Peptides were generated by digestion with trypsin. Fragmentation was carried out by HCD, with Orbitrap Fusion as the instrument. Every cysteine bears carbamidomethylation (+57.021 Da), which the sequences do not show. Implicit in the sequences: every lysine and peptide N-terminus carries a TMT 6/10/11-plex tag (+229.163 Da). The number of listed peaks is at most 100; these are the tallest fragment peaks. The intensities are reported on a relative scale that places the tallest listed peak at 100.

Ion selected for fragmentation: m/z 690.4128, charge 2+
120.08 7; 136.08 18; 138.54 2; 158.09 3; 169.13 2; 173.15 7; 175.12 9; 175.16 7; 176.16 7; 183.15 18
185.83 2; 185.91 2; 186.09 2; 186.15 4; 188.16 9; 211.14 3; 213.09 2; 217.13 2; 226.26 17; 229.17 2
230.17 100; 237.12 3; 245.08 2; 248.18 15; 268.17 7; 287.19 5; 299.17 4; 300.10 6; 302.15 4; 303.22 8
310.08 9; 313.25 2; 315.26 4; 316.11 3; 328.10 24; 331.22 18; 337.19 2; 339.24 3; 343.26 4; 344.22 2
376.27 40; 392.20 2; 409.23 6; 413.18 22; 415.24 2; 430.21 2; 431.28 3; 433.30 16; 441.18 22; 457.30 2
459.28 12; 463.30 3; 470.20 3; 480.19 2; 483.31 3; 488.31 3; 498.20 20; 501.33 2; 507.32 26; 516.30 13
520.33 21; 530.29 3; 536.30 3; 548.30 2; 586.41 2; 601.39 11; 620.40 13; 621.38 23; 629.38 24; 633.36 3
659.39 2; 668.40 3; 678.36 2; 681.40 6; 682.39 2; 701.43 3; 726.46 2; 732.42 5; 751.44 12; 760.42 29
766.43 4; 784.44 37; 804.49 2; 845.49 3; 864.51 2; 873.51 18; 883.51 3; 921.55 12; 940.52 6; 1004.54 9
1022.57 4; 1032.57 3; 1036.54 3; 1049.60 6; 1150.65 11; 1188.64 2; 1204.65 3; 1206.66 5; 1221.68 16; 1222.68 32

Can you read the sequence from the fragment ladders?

Precursor at m/z 690.4128 and 2+, hence neutral mass 1378.811 Da.

y ladder from the C-terminus, baseline water + proton = 19.018:
y1 376.27: +357.25 = K(+229.16)
y2 507.32: +131.05 = M
y3 620.40: +113.08 = L/I
y4 751.44: +131.04 = M
y6 921.55: +170.11 = a gap (could be A + V, or G + L/I, in either order)
y7 1049.60: +128.05 = Q
From: last y ion; to: whole peptide (MH+); difference: 330.22 = T with the terminal +229.16

In the b series, reading runs from the N-terminus and begins at a proton (1.007):
b1 331.22: +330.21 = T with the terminal +229.16
b2 459.28: +128.06 = Q
b3 516.30: +57.02 = G
b4 629.38: +113.08 = L/I
b5 760.42: +131.04 = M
b6 873.51: +113.09 = L/I
b7 1004.54: +131.03 = M
Subtracting water and the last b ion from MH+: 357.27 = K(+229.16)

The spectrum is assigned to TQGLMIMK, calculated mass 1378.808 Da. Note that the steps do not separate L from I.

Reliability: 0.99
Peak labels: 230.17 (cleaved tag); 299.17 (internal-QGL); 302.15 (internal-GLM); 303.22 (a1); 331.22 (b1); 376.27 (y1); 431.28 (a2); 459.28 (b2); 507.32 (y2); 516.30 (b3); 601.39 (a4); 620.40 (y3); 629.38 (b4); 732.42 (a5); 751.44 (y4); 760.42 (b5); 873.51 (b6); 921.55 (y6); 1004.54 (b7); 1049.60 (y7)